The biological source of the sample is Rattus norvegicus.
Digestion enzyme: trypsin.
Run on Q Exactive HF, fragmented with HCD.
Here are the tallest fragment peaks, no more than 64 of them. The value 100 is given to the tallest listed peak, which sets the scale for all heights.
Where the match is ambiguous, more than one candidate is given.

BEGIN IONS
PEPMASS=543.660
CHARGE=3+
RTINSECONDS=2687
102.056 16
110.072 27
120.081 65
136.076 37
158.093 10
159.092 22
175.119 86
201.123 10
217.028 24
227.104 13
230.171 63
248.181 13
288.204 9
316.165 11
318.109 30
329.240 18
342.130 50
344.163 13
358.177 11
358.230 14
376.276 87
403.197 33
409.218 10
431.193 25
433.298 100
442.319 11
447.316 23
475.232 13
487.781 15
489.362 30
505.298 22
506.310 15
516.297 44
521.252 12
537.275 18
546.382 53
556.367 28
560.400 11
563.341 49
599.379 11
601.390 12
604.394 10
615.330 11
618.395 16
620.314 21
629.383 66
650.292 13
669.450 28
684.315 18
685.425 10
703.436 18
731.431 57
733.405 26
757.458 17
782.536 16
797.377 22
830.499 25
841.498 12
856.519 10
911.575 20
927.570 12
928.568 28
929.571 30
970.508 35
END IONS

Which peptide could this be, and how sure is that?
[TMT6plex]-GQTIPEDILGK[TMT6plex]
Probability correct: 99%

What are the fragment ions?
y2 433.298
y1 376.276
b4 629.383
intact tag 230.171
y3 546.382
PED internal 342.130
b3 516.297
b7 970.508
imm. E 102.056
a4 601.390

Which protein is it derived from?
mitogen-activated protein kinase kinase (Map2k6, A0ABK0M3C5), residues 148 to 158.

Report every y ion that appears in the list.
y1, y2 and y3.

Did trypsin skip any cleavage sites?
It has none.